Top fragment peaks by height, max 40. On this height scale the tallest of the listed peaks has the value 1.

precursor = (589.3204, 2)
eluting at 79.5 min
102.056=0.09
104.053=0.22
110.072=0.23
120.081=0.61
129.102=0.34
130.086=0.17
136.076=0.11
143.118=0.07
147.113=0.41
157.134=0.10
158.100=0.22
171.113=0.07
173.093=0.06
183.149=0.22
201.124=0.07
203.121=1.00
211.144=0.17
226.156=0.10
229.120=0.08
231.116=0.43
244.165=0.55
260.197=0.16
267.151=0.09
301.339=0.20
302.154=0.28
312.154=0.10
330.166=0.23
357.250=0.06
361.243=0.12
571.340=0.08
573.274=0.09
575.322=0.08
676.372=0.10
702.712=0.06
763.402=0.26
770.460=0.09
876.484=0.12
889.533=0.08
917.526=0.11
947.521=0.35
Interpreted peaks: 147.113: y1 +K, 244.165: y2 +P, 357.250: y3 +L, 575.322: y5 +SM, 676.372: y6 +T, 763.402: y7 +S, 876.484: y8 +L, 947.521: y9 +A, 231.116: b2 +MV, 302.154: b3 +A, 129.102: y1-H2O, 130.086: y1-NH3, 226.156: y2-H2O, 203.121: a2, 143.118: VA-CO internal, 171.113: VA internal, 183.149: LP-CO internal, 201.124: LS internal, 211.144: LP internal, 104.053: immonium M
Peptide candidates: {"MVALSTSMLPK": 0.99}
Mass error: +1.4 ppm
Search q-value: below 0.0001
Protein: Queuine tRNA-ribosyltransferase catalytic subunit 1 (Qtrt1, Q9JMA2)
Residues: 242-252
Measured neutral mass: 1176.626 Da

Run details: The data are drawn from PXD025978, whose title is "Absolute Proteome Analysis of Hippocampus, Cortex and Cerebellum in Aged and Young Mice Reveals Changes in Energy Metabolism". Species of origin: Mus musculus. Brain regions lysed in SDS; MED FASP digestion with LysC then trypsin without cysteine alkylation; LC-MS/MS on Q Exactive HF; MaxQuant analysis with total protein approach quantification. Experimental condition: strain: C57BL/10J; extract: SDS lysate, MED FASP LysC and trypsin digest. Cleavage enzyme: trypsin. Precursors were fragmented using HCD; instrument: Q Exactive HF.